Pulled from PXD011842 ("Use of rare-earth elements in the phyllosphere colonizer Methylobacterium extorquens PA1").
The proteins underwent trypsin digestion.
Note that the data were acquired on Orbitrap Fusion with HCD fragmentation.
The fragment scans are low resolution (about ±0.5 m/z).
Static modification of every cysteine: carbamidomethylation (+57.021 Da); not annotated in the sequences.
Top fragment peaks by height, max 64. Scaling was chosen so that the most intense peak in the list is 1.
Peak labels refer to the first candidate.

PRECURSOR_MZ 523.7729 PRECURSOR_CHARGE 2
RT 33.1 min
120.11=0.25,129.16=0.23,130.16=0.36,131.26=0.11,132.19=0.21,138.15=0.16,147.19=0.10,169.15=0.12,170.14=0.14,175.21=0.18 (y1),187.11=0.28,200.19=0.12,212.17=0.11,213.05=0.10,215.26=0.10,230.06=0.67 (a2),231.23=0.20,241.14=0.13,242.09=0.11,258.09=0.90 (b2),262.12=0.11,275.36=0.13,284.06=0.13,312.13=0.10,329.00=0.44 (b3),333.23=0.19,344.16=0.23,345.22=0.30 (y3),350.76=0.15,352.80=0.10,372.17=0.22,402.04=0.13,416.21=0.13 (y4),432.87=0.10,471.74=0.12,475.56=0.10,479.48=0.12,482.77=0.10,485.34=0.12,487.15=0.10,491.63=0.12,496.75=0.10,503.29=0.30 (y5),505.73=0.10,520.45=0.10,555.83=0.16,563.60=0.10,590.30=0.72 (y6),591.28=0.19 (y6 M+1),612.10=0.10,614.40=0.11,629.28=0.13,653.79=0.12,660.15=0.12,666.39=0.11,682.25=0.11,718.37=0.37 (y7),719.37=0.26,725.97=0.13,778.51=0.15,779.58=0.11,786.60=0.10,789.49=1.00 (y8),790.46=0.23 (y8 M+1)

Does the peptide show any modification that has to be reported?
No modifications to list.

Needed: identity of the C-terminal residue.
Arginine, written R.

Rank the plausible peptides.
AWAQSSALGR 98%

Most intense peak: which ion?
The annotation at m/z 789.49 is y8, which stands for the last 8 residues (AQSSALGR), charge 1+.

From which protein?
CDP-diacylglycerol--glycerol-3-phosphate 3-phosphatidyltransferase (BK022_20040, A0A1S1P1Z4), residues 99 to 108 (other genes whose proteins hold it: 1).

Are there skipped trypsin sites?
No missed sites.

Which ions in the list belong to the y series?
y1, y3, y4, y5, y6, y7 and y8.